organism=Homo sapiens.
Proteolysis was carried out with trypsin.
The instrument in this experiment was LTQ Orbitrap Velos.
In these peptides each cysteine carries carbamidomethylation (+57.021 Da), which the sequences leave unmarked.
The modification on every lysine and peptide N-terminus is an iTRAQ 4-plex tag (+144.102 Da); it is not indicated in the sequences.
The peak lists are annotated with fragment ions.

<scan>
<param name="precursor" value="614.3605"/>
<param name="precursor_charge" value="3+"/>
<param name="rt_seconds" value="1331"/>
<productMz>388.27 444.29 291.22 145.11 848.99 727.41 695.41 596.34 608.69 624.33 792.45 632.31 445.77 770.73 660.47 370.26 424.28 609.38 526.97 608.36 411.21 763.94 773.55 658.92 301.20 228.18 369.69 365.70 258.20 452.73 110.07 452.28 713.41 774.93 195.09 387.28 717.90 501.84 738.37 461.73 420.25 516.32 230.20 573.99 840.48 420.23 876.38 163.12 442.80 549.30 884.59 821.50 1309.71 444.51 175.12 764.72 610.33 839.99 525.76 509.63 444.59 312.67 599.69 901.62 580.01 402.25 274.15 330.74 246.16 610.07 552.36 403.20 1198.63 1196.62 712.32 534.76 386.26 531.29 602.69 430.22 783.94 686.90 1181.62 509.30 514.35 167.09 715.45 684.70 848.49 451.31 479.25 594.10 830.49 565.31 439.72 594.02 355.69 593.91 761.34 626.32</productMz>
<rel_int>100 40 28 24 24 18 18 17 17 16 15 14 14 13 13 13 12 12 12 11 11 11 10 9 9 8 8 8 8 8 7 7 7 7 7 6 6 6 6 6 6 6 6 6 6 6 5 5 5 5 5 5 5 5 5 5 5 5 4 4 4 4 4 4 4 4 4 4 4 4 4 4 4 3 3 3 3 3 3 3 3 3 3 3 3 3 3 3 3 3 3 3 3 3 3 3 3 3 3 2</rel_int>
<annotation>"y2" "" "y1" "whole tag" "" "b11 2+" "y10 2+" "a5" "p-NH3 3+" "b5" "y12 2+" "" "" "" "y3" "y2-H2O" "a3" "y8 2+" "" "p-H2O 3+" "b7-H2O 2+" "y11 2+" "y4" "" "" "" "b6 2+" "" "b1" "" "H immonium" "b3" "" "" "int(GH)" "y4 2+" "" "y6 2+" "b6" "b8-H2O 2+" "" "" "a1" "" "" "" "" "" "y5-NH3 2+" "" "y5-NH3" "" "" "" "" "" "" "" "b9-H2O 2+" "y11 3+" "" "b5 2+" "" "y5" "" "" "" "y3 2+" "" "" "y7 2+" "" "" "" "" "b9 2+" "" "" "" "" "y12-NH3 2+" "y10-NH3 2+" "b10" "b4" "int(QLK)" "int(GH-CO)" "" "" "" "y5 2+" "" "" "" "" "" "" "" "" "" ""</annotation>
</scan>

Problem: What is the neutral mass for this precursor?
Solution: 1840.060 Da = 3 × (m/z − 1.00728).

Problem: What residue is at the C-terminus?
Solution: That is lysine (K).

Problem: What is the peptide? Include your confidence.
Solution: {"LGHGDNTTQLKPK": "firm"}